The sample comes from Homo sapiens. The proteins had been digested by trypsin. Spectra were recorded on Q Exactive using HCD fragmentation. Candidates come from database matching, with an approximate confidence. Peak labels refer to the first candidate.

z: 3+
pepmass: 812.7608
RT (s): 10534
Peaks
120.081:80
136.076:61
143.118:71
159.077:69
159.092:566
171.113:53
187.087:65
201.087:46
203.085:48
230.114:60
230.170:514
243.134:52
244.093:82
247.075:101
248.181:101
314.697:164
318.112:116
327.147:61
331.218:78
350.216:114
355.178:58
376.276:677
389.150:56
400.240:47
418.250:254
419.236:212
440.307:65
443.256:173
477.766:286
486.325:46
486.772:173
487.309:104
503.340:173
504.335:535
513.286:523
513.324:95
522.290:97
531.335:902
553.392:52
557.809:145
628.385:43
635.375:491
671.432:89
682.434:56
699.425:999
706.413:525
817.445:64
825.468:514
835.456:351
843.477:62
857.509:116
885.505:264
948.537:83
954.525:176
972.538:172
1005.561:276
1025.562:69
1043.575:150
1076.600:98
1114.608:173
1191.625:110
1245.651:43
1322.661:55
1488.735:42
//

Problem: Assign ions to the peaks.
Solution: y1 at 376.276; y2 at 504.335; y3 at 635.375; y4 at 706.413; y5 at 835.456; y6 at 948.537; y7 at 1005.561; y8 at 1076.600; y9 at 1191.625; y10 at 1322.661; b1 at 331.218; b2 at 418.250; b3 at 531.335; b4 at 628.385; b5 at 699.425; b6 at 885.505; b7 at 972.538; b8 at 1043.575; b9 at 1114.608; b10 at 1245.651; b13 at 1488.735; y2-H2O at 486.325; y2-NH3 at 487.309; y5-H2O at 817.445; b2-H2O at 400.240; b3-H2O at 513.324; b7-H2O at 954.525; b8-H2O at 1025.562; a3 at 503.340; a5 at 671.432; a6 at 857.509; GL-CO internal at 143.118; SA internal at 159.077; GL internal at 171.113; EA internal at 201.087; AM internal at 203.085; SAA internal at 230.114; LE internal at 243.134; DAG internal at 244.093; MD internal at 247.075; AMD internal at 318.112; PAW internal at 355.178; AAMD internal at 389.150; imm W at 159.092; tag ion at 230.170

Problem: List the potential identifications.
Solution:
1) (tmt)-TSLPAWSAAMDAGLEAMQK(tmt) (0.99)

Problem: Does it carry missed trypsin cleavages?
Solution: Missed sites: 0.

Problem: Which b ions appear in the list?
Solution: b1, b2, b3, b4, b5, b6, b7, b8, b9, b10 and b13.